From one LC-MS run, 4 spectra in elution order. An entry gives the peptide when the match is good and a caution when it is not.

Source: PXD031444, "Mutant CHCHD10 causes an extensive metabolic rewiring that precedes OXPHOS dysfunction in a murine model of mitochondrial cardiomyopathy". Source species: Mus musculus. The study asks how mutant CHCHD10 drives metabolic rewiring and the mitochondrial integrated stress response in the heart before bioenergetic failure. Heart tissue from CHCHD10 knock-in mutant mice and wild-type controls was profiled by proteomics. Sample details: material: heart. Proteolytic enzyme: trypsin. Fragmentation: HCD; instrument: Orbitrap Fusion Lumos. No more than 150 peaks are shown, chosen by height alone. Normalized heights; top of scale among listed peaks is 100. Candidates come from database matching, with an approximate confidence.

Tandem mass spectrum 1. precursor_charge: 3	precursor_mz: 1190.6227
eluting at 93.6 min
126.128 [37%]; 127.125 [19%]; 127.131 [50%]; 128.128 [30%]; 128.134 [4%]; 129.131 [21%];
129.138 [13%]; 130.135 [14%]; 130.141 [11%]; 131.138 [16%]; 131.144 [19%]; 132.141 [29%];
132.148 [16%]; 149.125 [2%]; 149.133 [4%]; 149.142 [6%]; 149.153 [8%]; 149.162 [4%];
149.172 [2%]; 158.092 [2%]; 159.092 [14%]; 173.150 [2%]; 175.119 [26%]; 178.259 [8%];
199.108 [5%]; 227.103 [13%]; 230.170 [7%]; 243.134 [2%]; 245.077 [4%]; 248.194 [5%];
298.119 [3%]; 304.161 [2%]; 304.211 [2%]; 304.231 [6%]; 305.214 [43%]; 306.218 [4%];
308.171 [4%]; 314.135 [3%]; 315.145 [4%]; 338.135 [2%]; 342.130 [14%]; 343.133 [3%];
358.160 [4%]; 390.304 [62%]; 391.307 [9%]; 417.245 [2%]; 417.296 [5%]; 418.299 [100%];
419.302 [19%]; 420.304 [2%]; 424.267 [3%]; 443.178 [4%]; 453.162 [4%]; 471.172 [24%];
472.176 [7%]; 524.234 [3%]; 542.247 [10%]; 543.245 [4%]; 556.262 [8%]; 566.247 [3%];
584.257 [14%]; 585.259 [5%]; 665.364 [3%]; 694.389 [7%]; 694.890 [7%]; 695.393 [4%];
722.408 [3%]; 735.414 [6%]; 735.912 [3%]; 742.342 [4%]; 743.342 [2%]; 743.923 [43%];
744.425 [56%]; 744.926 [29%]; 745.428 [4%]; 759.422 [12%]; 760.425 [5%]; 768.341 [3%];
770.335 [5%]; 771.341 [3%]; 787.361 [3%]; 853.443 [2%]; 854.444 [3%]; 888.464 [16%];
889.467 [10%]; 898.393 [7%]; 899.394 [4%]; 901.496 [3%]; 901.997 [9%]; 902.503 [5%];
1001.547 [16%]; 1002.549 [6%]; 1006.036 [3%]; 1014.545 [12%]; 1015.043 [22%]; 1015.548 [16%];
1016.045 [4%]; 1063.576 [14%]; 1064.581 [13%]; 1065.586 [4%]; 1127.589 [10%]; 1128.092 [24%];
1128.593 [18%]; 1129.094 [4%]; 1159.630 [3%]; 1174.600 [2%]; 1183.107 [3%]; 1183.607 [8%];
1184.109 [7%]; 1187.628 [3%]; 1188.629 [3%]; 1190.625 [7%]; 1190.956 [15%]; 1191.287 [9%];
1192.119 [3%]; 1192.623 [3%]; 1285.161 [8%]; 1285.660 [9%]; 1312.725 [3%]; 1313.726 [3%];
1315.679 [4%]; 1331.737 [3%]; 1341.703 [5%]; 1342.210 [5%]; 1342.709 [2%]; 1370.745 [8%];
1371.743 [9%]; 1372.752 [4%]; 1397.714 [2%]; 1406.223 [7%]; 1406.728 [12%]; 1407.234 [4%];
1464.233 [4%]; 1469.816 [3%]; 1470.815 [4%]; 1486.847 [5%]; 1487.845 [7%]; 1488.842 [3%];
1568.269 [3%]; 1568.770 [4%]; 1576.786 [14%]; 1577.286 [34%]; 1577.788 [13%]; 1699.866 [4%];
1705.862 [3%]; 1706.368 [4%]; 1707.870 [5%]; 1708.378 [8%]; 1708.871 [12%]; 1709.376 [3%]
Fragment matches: {"126.13": "reporter ion", "127.13": "reporter ion", "127.13": "reporter ion", "128.13": "reporter ion", "128.13": "reporter ion", "129.13": "reporter ion", "129.14": "reporter ion", "130.14": "reporter ion", "130.14": "reporter ion", "131.14": "reporter ion", "131.14": "reporter ion", "132.14": "reporter ion", "132.15": "reporter ion", "158.09": "y1-NH3", "159.09": "imm W", "175.12": "y1", "199.11": "internal-PE-CO", "227.10": "internal-PE", "243.13": "internal-EI", "245.08": "internal-ED", "304.16": "y2", "305.21": "cleaved tag", "306.22": "cleaved tag iso1", "314.14": "internal-PES", "315.15": "internal-WQ", "342.13": "internal-PED", "343.13": "internal-PED iso1", "358.16": "internal-DEI", "390.30": "a1", "391.31": "a1 iso1", "417.25": "y3", "418.30": "b1", "419.30": "b1 iso1", "420.30": "b1 iso2", "424.27": "internal-VPAR", "443.18": "internal-EPES", "471.17": "internal-PEDE", "472.18": "internal-PEDE iso1", "542.25": "internal-PESLD", "543.25": "internal-PESLD iso1", "584.26": "internal-PEDEI", "585.26": "internal-PEDEI iso1", "665.36": "y5", "694.39": "y12++", "694.89": "y12++ iso1", "695.39": "y12++ iso2", "735.41": "y13-NH3++", "735.91": "y13-NH3++ iso1", "743.92": "y13++", "744.43": "y13++ iso1", "744.93": "y13++ iso2", "745.43": "y13++ iso3", "759.42": "b4", "760.43": "b4 iso1", "770.34": "internal-PEDEIW", "771.34": "internal-PEDEIW iso1", "853.44": "y7", "854.44": "y7 iso1", "888.46": "b5", "889.47": "b5 iso1", "901.50": "y16++", "902.00": "y16++ iso1", "902.50": "y16++ iso2", "1001.55": "b6", "1002.55": "b6 iso1", "1006.04": "y18-NH3++", "1014.55": "y18++", "1015.04": "y18++ iso1", "1015.55": "y18++ iso2", "1016.05": "y18++ iso3", "1063.58": "y9", "1064.58": "y9 iso1", "1065.59": "y9 iso2", "1127.59": "y20++", "1128.09": "y20++ iso1", "1128.59": "y20++ iso2", "1129.09": "y20++ iso3", "1159.63": "a7", "1183.11": "y21-NH3++", "1183.61": "y21-NH3++ iso1", "1184.11": "y21-NH3++ iso2", "1187.63": "b7", "1188.63": "b7 iso1", "1315.68": "b8", "1370.75": "y12-NH3", "1371.74": "y12-NH3 iso1", "1372.75": "y12-NH3 iso2", "1469.82": "y13-NH3", "1470.82": "y13-NH3 iso1", "1486.85": "y13", "1487.85": "y13 iso1", "1488.84": "y13 iso2"}
Leading candidate: [+304.2071]-IPEDEIWQPEPESLDVPARPITSTFLER at M+1
ID confidence: likely, 75%
Alternatives: [+304.2071]-IPEDEIWQ[+0.9840]PEPESLDVPARPITSTFLER [unlikely, 10%]; another sequence or form [unlikely, 15%]
The 1 Da shift has two readings: isotope or deamidation.

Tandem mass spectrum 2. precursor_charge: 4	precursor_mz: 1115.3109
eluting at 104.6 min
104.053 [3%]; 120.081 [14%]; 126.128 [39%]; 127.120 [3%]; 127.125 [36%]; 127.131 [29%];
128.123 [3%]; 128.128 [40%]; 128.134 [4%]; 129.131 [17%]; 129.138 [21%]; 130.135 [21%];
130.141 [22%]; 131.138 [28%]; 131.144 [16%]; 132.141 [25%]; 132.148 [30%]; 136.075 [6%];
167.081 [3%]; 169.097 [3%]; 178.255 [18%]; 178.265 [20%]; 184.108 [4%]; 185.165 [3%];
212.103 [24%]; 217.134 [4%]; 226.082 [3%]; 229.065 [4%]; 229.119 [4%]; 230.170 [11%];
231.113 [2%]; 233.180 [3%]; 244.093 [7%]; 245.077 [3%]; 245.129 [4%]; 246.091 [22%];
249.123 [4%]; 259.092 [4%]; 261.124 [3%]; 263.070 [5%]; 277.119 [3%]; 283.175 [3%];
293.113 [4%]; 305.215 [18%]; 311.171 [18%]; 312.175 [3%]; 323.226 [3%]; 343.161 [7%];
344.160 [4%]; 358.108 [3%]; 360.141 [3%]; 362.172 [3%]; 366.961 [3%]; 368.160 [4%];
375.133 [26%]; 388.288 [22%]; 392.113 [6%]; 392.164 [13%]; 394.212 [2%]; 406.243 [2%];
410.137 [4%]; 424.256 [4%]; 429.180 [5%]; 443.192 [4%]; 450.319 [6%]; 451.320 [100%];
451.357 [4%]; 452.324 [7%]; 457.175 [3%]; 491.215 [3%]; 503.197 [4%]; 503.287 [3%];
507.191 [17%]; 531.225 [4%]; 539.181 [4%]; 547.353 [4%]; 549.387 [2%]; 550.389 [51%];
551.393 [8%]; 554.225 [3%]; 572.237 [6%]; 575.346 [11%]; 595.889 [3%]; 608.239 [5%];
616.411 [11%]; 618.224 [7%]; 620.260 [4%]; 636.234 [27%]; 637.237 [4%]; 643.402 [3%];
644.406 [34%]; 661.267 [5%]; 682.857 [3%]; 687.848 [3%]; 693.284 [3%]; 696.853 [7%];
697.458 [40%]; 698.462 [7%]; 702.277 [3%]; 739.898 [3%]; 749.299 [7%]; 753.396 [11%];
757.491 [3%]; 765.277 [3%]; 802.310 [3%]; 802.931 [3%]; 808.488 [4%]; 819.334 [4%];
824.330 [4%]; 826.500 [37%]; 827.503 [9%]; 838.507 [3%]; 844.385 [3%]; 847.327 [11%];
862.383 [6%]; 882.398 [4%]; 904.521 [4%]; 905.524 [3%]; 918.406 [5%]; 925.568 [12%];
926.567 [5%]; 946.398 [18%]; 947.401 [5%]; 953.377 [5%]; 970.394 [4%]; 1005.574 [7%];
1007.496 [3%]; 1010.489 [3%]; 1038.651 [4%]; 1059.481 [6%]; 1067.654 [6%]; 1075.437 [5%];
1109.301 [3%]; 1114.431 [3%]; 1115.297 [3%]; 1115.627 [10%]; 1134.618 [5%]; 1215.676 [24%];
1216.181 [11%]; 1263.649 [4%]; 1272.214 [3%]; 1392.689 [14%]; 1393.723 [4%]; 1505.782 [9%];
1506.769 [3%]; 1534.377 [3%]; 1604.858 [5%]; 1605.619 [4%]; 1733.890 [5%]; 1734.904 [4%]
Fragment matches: {"104.05": "imm M", "120.08": "imm F", "126.13": "reporter ion", "127.12": "reporter ion", "127.13": "reporter ion", "127.13": "reporter ion", "128.12": "reporter ion", "128.13": "reporter ion", "128.13": "reporter ion", "129.13": "reporter ion", "129.14": "reporter ion", "130.14": "reporter ion", "130.14": "reporter ion", "131.14": "reporter ion", "131.14": "reporter ion", "132.14": "reporter ion", "132.15": "reporter ion", "136.08": "imm Y", "184.11": "internal-PN-CO", "212.10": "internal-PN", "217.13": "internal-PF-CO", "226.08": "internal-NE-H2O", "229.07": "b2-NH3", "229.12": "internal-EV", "244.09": "internal-NE", "245.08": "internal-DE", "245.13": "internal-PF", "246.09": "b2", "249.12": "internal-EF-CO", "259.09": "internal-EE", "261.12": "internal-PY", "263.07": "internal-M[+15.9949]D", "277.12": "internal-EF", "293.11": "internal-YE", "305.22": "cleaved tag", "311.17": "internal-PNV", "312.18": "internal-PNV iso1", "343.16": "internal-NEV", "344.16": "internal-PYT-H2O", "358.11": "b3-NH3", "360.14": "internal-TEE", "362.17": "internal-PYT", "368.16": "internal-GFY", "375.13": "b3", "392.11": "internal-M[+15.9949]DE", "392.16": "internal-PFM[+15.9949]", "410.14": "internal-FM[+15.9949]D", "424.26": "internal-PNVI", "451.32": "y1", "452.32": "y1 iso1", "457.18": "b4-NH3", "491.22": "internal-PYTE", "507.19": "internal-PFM[+15.9949]D", "531.23": "b5", "539.18": "internal-FM[+15.9949]DE", "547.35": "internal-NK[+304.2071]", "550.39": "y2", "551.39": "y2 iso1", "575.35": "y7-H2O++", "620.26": "internal-PYTEE", "636.23": "internal-PFM[+15.9949]DE", "637.24": "internal-PFM[+15.9949]DE iso1", "644.41": "internal-PNK[+304.2071]", "661.27": "b6-NH3", "697.46": "y3", "698.46": "y3 iso1", "749.30": "internal-PYTEEE", "757.49": "internal-IPNK[+304.2071]", "808.49": "y4-H2O", "824.33": "b7-NH3", "826.50": "y4", "827.50": "y4 iso1", "904.52": "internal-PNK[+304.2071]PY", "905.52": "internal-PNK[+304.2071]PY iso1", "925.57": "y5", "926.57": "y5 iso1", "953.38": "b8-NH3", "970.39": "b8", "1005.57": "internal-PNK[+304.2071]PYT", "1038.65": "y6", "1215.68": "y15++", "1216.18": "y15++ iso1", "1272.21": "y16++", "1605.62": "b13"}
Leading candidate: MNEVGFYEPFM[+15.9949]DEPNVIPNK[+304.2071]PYTEEELVEFVK[+304.2071]
ID confidence: likely, 80%
Alternatives: MNEVGFYEP[+15.9949]FMDEPNVIPNK[+304.2071]PYTEEELVEFVK[+304.2071] [unlikely, 10%]; another sequence or form [unlikely, 10%]
The doubt is over which residue is modified.

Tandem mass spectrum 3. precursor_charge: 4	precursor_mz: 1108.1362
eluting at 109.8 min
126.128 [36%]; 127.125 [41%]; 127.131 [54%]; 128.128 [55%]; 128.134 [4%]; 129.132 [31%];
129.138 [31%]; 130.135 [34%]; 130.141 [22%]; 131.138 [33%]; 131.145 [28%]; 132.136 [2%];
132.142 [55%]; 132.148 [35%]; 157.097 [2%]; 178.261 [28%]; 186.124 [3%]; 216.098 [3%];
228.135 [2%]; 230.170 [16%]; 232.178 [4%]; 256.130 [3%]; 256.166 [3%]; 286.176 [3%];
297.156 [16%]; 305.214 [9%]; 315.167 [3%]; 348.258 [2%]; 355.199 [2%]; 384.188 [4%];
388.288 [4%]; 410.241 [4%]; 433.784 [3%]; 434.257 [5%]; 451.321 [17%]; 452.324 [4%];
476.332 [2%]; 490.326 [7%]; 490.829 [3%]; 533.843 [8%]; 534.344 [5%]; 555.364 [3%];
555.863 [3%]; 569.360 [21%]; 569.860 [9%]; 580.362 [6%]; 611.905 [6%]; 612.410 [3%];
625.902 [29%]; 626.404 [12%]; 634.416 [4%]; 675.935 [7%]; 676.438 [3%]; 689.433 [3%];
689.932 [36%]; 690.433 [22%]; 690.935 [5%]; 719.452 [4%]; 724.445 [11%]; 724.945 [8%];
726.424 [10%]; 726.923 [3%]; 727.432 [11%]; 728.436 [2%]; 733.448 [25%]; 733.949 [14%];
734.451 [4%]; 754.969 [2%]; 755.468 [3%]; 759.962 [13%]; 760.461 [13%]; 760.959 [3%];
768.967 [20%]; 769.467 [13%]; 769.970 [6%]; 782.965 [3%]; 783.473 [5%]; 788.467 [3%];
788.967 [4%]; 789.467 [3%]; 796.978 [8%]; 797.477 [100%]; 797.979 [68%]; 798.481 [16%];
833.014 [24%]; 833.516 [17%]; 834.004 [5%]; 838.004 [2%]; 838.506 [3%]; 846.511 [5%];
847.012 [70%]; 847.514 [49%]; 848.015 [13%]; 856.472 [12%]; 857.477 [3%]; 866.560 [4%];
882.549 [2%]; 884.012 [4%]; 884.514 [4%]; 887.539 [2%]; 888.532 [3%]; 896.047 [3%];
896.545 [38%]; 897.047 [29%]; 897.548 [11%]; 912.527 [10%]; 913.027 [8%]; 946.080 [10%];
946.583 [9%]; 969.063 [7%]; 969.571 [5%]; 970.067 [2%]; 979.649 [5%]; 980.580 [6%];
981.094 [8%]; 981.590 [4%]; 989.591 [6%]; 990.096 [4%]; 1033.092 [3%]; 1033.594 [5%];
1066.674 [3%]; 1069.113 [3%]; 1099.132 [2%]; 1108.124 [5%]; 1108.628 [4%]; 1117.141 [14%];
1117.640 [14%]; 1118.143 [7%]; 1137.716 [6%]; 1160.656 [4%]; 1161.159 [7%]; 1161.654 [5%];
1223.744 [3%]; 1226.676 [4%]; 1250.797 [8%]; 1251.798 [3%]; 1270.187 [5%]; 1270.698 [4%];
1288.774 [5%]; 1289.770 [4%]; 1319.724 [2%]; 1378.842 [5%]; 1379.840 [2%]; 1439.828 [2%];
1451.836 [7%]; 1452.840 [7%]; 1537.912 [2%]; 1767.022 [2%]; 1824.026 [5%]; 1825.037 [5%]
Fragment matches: {"126.13": "reporter ion", "127.13": "reporter ion", "127.13": "reporter ion", "128.13": "reporter ion", "128.13": "reporter ion", "129.13": "reporter ion", "129.14": "reporter ion", "130.14": "reporter ion", "130.14": "reporter ion", "131.14": "reporter ion", "131.15": "reporter ion", "132.14": "reporter ion", "132.14": "reporter ion", "132.15": "reporter ion", "157.10": "internal-GV", "216.10": "internal-QS", "228.14": "internal-AGV", "256.13": "internal-SPA", "256.17": "internal-GVV", "286.18": "internal-VVS", "305.21": "cleaved tag", "315.17": "internal-SAGV", "433.78": "b2++", "434.26": "b1", "451.32": "y1", "452.32": "y1 iso1", "490.33": "b3++", "490.83": "b3++ iso1", "533.84": "b4++", "534.34": "b4++ iso1", "569.36": "b5++", "569.86": "b5++ iso1", "580.36": "y2", "625.90": "b6++", "626.40": "b6++ iso1", "689.93": "b7++", "690.43": "b7++ iso1", "690.94": "b7++ iso2", "724.45": "b8-H2O++", "724.95": "b8-H2O++ iso1", "726.42": "y6++", "726.92": "y6++ iso1", "727.43": "y3", "728.44": "y3 iso1", "733.45": "b8++", "733.95": "b8++ iso1", "734.45": "b8++ iso2", "759.96": "b9-H2O++", "760.46": "b9-H2O++ iso1", "760.96": "b9-H2O++ iso2", "768.97": "b9++", "769.47": "b9++ iso1", "769.97": "b9++ iso2", "782.97": "y7++", "783.47": "y7++ iso1", "788.47": "b10-H2O++", "788.97": "b10-NH3++", "789.47": "b10-NH3++ iso1", "797.48": "b10++", "797.98": "b10++ iso1", "798.48": "b10++ iso2", "838.00": "b11-H2O++", "838.51": "internal-IYK[+304.2071]E", "847.01": "b11++", "847.51": "b11++ iso1", "848.02": "b11++ iso2", "856.47": "y4", "857.48": "y4 iso1", "866.56": "b2", "884.01": "y9++", "884.51": "y9++ iso1", "887.54": "b12-H2O++", "896.55": "b12++", "897.05": "b12++ iso1", "897.55": "b12++ iso2", "912.53": "y10++", "913.03": "y10++ iso1", "946.08": "b13++", "946.58": "b13++ iso1", "969.06": "y11++", "969.57": "y11++ iso1", "970.07": "y11++ iso2", "979.65": "b3", "980.58": "b14-H2O++", "989.59": "b14++", "990.10": "b14++ iso1", "1033.59": "y12++", "1066.67": "b4", "1069.11": "y13++", "1137.72": "b5", "1161.16": "y15++", "1161.65": "y15++ iso1", "1226.68": "y16++", "1250.80": "b6", "1251.80": "b6 iso1", "1270.19": "y17++", "1270.70": "y17++ iso1", "1288.77": "y5", "1289.77": "y5 iso1", "1319.72": "y18++", "1378.84": "b7", "1379.84": "b7 iso1", "1451.84": "y6", "1452.84": "y6 iso1", "1767.02": "y9", "1824.03": "y10", "1825.04": "y10 iso1"}
Leading candidate: [+304.2071]-EK[+304.2071]ISALQSAGVVVSMSPAQ[+0.9840]LGTTIYK[+304.2071]EFEK[+304.2071]
ID confidence: possible, 45%
Alternatives: [+304.2071]-EK[+304.2071]ISALQSAGVVVSMSPAQLGTTIYK[+304.2071]EFEK[+304.2071] at M+1 [unlikely, 20%]; another sequence or form [unlikely, 35%]
The 1 Da shift has two readings: isotope or deamidation.

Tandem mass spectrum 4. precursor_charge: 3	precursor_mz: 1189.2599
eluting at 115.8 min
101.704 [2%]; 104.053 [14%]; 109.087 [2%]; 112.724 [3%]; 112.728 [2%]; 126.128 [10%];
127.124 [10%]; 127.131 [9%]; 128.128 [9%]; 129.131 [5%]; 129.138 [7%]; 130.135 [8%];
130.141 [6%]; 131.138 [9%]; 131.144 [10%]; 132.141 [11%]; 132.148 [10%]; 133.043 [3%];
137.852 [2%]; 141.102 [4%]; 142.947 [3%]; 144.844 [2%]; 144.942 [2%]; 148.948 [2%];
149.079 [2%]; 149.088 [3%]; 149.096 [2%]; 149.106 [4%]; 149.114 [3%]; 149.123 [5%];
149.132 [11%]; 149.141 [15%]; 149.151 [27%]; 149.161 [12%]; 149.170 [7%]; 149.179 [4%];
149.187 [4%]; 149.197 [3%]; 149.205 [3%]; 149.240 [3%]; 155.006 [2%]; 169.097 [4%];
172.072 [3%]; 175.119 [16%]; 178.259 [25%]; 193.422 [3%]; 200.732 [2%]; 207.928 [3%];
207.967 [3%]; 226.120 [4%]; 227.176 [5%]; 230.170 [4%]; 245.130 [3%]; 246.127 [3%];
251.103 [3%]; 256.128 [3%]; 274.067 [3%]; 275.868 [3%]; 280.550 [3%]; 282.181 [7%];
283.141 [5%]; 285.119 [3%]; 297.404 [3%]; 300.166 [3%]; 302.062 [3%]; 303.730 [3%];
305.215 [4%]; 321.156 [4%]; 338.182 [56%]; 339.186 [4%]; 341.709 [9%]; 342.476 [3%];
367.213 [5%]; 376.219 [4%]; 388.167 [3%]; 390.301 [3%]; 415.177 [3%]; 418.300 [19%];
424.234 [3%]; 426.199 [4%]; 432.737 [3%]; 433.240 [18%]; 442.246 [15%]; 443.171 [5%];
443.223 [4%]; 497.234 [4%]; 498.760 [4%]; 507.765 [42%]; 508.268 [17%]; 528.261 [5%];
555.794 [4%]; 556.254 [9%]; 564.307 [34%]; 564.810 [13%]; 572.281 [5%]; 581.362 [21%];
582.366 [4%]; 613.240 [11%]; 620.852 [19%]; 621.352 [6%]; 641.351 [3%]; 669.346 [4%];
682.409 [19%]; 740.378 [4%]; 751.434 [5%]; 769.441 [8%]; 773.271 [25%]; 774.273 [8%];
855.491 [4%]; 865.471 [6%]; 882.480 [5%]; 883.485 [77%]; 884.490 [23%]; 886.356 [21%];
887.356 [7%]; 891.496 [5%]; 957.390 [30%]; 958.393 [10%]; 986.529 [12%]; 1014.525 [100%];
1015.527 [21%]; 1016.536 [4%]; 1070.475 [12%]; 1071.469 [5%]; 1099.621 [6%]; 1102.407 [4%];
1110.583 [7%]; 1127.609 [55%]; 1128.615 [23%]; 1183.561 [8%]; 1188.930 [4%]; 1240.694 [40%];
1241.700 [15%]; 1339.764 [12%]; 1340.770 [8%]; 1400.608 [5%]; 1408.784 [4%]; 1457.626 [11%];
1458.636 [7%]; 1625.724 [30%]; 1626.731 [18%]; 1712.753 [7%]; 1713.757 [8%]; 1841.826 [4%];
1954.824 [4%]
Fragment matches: {"104.05": "imm M", "126.13": "reporter ion", "127.12": "reporter ion", "127.13": "reporter ion", "128.13": "reporter ion", "129.13": "reporter ion", "129.14": "reporter ion", "130.14": "reporter ion", "130.14": "reporter ion", "131.14": "reporter ion", "131.14": "reporter ion", "132.14": "reporter ion", "132.15": "reporter ion", "133.04": "imm C(cam)", "141.10": "internal-PA-CO", "169.10": "internal-PA", "172.07": "internal-NG", "175.12": "y1", "226.12": "internal-PAG", "227.18": "internal-IL", "245.13": "internal-MI", "256.13": "internal-ASP", "283.14": "internal-PAGG", "305.22": "cleaved tag", "321.16": "y2-NH3", "338.18": "y2", "339.19": "y2 iso1", "388.17": "internal-GGC[+57.0215]L", "390.30": "a1", "418.30": "b1", "443.17": "internal-PAGGC[+57.0215]", "556.25": "internal-PAGGC[+57.0215]L", "581.36": "b2", "582.37": "b2 iso1", "613.24": "y4", "682.41": "b3", "751.43": "b4-H2O", "769.44": "b4", "773.27": "y5", "774.27": "y5 iso1", "855.49": "a5", "865.47": "b5-H2O", "883.49": "b5", "884.49": "b5 iso1", "886.36": "y6", "887.36": "y6 iso1", "957.39": "y7", "958.39": "y7 iso1", "986.53": "a6", "1014.53": "b6", "1015.53": "b6 iso1", "1016.54": "b6 iso2", "1070.48": "y8", "1099.62": "a7", "1110.58": "b7-NH3", "1127.61": "b7", "1128.62": "b7 iso1", "1183.56": "y9", "1188.93": "p+++", "1240.69": "b8", "1241.70": "b8 iso1", "1339.76": "b9", "1340.77": "b9 iso1", "1400.61": "y11", "1408.78": "b10-H2O", "1457.63": "y12", "1458.64": "y12 iso1", "1625.72": "y14", "1626.73": "y14 iso1", "1712.75": "y15", "1713.76": "y15 iso1"}
Leading candidate: [+304.2071]-LYTSNMILVSAINGASPAGGC[+57.0215]LLALC[+57.0215]C[+57.0215]DYR at M+1
ID confidence: probable, 85%
Alternatives: [+304.2071]-LYTSNMILVSAIN[+0.9840]GASPAGGC[+57.0215]LLALC[+57.0215]C[+57.0215]DYR [unlikely, 15%]
The 1 Da shift has two readings: isotope or deamidation.
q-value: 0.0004 | Order taken from the database: S10-A15, P17-A18, G20-C21, C27-D28